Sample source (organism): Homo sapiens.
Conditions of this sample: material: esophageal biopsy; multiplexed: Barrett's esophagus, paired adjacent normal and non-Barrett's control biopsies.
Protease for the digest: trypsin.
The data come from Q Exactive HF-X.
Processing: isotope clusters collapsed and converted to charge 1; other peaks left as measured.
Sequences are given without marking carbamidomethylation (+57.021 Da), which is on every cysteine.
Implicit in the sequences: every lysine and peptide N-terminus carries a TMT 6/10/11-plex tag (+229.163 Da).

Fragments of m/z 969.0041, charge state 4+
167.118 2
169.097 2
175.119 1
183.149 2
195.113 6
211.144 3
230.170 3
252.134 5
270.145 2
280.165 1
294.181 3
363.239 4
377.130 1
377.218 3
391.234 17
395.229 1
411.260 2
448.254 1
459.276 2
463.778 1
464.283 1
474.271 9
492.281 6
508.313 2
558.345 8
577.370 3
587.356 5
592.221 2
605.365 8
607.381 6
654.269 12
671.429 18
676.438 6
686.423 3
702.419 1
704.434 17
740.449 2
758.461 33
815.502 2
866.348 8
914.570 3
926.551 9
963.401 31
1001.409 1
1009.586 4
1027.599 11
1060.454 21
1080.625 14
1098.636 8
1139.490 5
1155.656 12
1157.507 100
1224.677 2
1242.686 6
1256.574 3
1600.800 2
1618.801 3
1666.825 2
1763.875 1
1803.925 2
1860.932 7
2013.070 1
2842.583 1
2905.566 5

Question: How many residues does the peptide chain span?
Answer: 36 residues long.

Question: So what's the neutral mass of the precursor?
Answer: In daltons, 3871.987, from (m/z − 1.00728) × 4.

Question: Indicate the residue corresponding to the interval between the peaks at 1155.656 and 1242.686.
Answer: Difference 87.030, in line with serine (S) (residue mass 87.032).

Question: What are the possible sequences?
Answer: TQVLSPATAGSSSSDIAPLPPPVTLVPPPPDTMSCR, probability 99%

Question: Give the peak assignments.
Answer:
| m/z | ion |
|---|---|
| 1157.507 | y10 |
| 758.461 | b5 |
| 963.401 | y8 |
| 1060.454 | y9 |
| 671.429 | b4 |
| 391.234 | internal-PPPV |
| 1080.625 | b9-H2O |
| 654.269 | y5 |
| 1155.656 | b10 |
| 1027.599 | b8 |
| 926.551 | b7 |
| 1098.636 | b9 |
| 866.348 | y7 |
| 605.365 | internal-PPPVTL |
| 558.345 | b3 |
| 1860.932 | y17 |
| 492.281 | internal-PPPVT |
| 1242.686 | b11 |
| 195.113 | internal-PP |
| 607.381 | internal-PPVTLV |
| 252.134 | internal-PAT-H2O |
| 1139.490 | y10-H2O |
| 1009.586 | b8-H2O |
| 1256.574 | y11 |
| 230.170 | intact tag |
| 1618.801 | b15 |
| 294.181 | internal-PPV |
| 211.144 | internal-PL |
| 167.118 | internal-PP-CO |
| 508.313 | internal-PPVTL |
| 270.145 | internal-PAT |
| 1600.800 | b15-H2O |
| 411.260 | internal-PVTL |
| 740.449 | b5-H2O |
| 169.097 | internal-PA |
| 183.149 | internal-PL-CO |
| 459.276 | b2 |
| 1224.677 | b11-H2O |
| 1666.825 | y15 |
| 395.229 | internal-PPVT |
| 377.130 | internal-SSSD |
| 2013.070 | b19 |
| 175.119 | y1 |
| 1763.875 | y16 |

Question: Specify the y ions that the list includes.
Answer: y1, y5, y7, y8, y9, y10, y11, y15, y16 and y17.

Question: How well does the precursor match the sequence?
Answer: By calculation the m/z is 969.0048, which means an error of -0.8 ppm.

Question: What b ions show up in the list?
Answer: b2, b3, b4, b5, b7, b8, b9, b10, b11, b15 and b19.